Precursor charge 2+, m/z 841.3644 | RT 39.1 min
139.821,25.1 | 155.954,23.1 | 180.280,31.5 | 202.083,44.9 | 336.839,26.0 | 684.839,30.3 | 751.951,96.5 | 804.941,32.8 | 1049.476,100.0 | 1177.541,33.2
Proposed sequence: NSSTDQGSDEEGSLQK
Estimated confidence: 60%
Marked peaks: y10 1049.476, b2 202.083, y11 1177.541

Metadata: Sample source (organism): Homo sapiens. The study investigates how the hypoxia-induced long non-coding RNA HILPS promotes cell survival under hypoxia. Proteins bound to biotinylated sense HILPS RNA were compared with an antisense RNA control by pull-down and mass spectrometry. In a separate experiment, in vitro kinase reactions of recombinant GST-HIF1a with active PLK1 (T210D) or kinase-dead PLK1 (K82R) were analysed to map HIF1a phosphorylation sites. Protein cleavage by trypsin. The fragmentation method was HCD, and the measurements were made on Q Exactive.